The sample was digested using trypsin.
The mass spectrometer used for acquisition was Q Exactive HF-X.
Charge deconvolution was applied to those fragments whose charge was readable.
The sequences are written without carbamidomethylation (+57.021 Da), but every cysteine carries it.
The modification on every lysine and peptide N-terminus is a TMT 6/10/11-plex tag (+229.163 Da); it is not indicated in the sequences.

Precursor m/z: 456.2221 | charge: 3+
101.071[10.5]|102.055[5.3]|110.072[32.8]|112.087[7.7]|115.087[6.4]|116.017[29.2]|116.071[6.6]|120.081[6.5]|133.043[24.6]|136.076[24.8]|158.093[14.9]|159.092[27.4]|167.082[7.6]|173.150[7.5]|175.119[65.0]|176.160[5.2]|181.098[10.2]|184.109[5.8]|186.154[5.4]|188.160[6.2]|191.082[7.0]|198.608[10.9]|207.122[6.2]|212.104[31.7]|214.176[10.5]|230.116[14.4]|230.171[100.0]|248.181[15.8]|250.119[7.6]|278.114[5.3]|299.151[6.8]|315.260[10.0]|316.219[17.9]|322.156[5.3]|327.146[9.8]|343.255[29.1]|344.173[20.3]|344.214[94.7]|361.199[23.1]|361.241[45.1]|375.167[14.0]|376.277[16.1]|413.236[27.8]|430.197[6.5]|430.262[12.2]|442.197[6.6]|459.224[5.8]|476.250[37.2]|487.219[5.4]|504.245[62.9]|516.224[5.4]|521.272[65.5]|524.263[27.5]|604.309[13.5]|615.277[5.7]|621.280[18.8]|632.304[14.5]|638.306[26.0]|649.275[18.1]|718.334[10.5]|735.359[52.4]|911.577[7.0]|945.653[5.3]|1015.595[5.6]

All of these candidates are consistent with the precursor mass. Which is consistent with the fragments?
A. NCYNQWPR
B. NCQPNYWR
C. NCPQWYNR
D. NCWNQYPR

Choice B, NCQPNYWR. Counting the matched b and y ions gives 3 for A, 8 for B, 4 for C and 3 for D.

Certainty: 0.99
Peak identities:
  175.119 y1 +R
  361.199 y2 +W
  524.263 y3 +Y
  638.306 y4 +N
  735.359 y5 +P
  344.214 b1 +N
  504.245 b2 +C
  632.304 b3 +Q
  158.093 y1-NH3
  344.173 y2-NH3
  621.280 y4-NH3
  718.334 y5-NH3
  487.219 b2-NH3
  615.277 b3-NH3
  316.219 a1
  476.250 a2
  604.309 a3
  184.109 int PN-CO
  212.104 int PN
  250.119 int NY-CO
  278.114 int NY
  375.167 int PNY
  101.071 imm Q
  112.087 imm R-NH3
  133.043 imm C(cam)
  136.076 imm Y
  159.092 imm W
  230.171 intact tag